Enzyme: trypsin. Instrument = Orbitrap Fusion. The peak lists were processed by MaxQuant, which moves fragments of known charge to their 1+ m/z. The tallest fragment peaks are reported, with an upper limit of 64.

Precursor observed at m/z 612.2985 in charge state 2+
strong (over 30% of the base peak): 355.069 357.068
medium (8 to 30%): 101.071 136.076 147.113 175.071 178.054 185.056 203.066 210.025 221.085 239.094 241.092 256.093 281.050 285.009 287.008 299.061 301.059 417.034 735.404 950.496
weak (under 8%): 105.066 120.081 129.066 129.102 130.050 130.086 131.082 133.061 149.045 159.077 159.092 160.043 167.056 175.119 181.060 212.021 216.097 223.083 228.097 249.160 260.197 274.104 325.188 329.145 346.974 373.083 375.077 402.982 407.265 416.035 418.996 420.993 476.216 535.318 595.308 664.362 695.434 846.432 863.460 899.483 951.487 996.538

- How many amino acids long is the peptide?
  Its length is 11 residues.

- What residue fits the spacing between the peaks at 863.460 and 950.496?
  Delta = 87.036; match: serine (S) (residue mass 87.032).

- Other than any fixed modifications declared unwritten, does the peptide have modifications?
  No.

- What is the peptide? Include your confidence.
  DSASQAEQFLK (confident, 99%)

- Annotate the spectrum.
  [(256.093, "b3-H2O"), (185.056, "b2-H2O"), (735.404, "y6"), (147.113, "y1"), (175.071, "a2"), (203.066, "b2"), (950.496, "y8"), (101.071, "Q immonium"), (129.102, "y1-H2O"), (260.197, "y2"), (130.086, "y1-NH3"), (664.362, "y5"), (274.104, "b3"), (407.265, "y3"), (846.432, "y7-NH3"), (120.081, "F immonium"), (329.145, "internal QAE"), (863.460, "y7"), (476.216, "internal AEQF")]